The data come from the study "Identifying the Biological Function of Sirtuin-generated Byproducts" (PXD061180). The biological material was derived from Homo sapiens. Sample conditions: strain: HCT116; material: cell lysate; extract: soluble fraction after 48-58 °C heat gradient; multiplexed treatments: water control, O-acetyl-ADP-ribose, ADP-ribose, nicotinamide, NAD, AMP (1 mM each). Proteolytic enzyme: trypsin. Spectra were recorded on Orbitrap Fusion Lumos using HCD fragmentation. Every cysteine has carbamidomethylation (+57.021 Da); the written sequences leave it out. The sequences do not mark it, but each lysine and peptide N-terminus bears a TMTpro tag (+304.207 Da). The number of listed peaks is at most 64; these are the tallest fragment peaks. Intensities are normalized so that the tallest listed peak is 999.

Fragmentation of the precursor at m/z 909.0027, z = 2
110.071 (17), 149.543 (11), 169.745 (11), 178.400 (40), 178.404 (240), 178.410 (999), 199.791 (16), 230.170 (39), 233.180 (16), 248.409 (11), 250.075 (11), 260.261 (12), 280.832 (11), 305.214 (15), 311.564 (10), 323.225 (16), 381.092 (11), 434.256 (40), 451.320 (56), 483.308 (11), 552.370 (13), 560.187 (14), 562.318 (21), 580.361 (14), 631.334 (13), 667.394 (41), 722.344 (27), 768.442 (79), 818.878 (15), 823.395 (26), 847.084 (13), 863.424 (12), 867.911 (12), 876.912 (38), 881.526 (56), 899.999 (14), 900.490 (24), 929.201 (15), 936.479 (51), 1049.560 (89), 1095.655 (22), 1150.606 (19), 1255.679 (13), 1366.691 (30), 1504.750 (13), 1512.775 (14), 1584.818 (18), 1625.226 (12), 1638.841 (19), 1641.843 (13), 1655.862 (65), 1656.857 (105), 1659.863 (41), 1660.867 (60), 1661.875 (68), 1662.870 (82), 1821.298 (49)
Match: EQCTLLTSEK
Certainty: confident, 99%
Runners-up: none
Modifications: only the fixed ones; Elemental formula: C65[13C]14H135N15[15N]4O26S; Backbone bonds with an ion: 9 of 9; Measured neutral mass: 1815.991 Da
Fragment ions:
b6: 1049.56
y4: 768.44
y5: 881.53
y1: 451.32
b5: 936.48
y3: 667.39
b1: 434.26
b9: 1366.69
b3: 722.34
b4: 823.40
precursor-NH3 2+: 900.49
y7: 1095.66
b2: 562.32
b7: 1150.61
intact tag: 305.21
y2: 580.36
precursor-H2O 2+: 900.00
y8: 1255.68